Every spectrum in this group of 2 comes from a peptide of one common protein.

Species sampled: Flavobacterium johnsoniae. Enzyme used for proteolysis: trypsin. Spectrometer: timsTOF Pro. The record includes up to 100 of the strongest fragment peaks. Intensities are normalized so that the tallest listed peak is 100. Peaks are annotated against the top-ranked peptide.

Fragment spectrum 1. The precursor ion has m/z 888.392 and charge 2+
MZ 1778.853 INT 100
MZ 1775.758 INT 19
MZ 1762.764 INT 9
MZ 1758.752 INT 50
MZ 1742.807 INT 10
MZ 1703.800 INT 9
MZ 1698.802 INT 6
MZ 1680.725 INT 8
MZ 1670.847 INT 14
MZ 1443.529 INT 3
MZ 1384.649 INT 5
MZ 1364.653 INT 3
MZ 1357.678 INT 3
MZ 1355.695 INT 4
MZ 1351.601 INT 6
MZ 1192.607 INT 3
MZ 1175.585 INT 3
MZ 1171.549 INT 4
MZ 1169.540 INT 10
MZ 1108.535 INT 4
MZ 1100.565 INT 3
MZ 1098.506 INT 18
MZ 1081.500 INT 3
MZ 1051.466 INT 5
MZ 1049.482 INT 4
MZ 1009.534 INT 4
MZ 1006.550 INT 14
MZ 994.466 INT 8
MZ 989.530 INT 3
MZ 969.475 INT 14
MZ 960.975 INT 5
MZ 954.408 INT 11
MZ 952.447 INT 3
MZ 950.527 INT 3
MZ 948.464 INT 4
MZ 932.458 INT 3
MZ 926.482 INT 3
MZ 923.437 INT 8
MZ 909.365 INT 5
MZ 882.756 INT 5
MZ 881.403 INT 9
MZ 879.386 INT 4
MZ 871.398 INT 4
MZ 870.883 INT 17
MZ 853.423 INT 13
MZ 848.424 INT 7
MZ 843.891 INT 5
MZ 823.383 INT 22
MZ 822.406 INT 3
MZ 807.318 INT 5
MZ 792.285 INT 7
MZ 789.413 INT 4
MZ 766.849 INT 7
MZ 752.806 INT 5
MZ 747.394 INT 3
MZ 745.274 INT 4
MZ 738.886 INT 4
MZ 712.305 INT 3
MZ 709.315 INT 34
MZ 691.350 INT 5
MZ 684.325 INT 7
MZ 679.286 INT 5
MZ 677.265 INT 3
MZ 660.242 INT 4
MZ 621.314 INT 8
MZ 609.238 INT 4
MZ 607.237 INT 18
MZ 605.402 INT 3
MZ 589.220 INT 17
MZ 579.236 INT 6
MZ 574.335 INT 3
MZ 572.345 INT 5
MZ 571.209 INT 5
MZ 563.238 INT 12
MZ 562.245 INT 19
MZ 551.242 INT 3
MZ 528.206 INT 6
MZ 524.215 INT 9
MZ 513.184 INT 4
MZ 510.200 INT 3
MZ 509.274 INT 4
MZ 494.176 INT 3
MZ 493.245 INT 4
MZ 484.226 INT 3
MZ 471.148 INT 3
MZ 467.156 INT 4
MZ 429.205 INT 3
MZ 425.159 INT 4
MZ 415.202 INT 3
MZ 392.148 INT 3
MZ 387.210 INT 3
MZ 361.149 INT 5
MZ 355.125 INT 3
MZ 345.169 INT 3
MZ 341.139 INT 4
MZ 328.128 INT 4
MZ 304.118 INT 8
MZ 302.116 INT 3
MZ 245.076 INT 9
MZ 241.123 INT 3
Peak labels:
709.315 y6
562.245 y5
1098.506 y9
607.237 b5
589.220 b5-H2O
969.475 y8
1169.540 y10
245.076 b2
807.318 b7
1384.649 y12
879.386 precursor-H2O++
822.406 y7
952.447 y8-NH3
429.205 y4-H2O
392.148 b3
1081.500 y9-NH3
Proposed sequence: EDFNTAEFIFDENGK
Reliability: 99%

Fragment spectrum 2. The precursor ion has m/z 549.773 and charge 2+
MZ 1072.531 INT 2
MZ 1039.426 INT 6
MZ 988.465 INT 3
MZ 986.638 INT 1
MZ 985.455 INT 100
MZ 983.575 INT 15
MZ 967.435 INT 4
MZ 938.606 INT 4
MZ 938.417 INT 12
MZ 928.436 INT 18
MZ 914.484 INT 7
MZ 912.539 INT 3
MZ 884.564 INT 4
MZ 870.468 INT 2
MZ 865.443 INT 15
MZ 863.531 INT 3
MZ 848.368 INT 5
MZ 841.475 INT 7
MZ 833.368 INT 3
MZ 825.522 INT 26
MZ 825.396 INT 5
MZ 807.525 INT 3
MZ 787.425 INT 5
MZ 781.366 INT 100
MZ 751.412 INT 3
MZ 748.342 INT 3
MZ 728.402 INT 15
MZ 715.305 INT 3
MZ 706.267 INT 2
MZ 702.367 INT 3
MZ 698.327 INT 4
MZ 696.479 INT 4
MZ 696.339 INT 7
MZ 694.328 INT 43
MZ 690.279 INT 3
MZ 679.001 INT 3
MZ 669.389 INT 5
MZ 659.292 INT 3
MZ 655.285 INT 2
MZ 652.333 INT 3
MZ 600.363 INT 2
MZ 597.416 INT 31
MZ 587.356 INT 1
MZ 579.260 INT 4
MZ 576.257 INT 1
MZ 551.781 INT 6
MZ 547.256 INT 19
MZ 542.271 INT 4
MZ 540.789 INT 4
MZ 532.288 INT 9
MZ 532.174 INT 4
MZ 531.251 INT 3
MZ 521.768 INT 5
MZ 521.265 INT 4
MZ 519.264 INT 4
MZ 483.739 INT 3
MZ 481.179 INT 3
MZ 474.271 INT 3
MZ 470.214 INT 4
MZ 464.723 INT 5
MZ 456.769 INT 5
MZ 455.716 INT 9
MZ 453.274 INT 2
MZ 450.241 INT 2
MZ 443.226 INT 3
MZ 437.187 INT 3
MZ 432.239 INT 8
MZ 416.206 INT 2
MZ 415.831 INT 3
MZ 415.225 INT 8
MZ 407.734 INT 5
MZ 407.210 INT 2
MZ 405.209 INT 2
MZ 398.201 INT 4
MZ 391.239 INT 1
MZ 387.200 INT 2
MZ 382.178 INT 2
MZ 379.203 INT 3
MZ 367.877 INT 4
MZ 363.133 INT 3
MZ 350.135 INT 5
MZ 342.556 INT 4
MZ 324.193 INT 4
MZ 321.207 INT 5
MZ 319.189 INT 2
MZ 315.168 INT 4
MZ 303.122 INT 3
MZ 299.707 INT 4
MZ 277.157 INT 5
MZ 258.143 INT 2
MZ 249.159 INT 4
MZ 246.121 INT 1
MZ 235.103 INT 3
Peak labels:
781.366 y6
985.455 y8
694.328 y5
547.256 y4
928.436 y7
455.716 y7-H2O++
432.239 y3
350.135 int. SFD
464.723 y7++
967.435 y8-H2O
382.178 y6-H2O++
405.209 b4
387.200 b4-H2O
Proposed sequence: IGFSFDWAR
Reliability: 99%

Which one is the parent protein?
Leucine--tRNA ligase (leuS, A5FMG2).

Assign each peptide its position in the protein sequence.
IGFSFDWAR (125-133), EDFNTAEFIFDENGK (706-720).

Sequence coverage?
That is 24 of 954 residues, so 3%.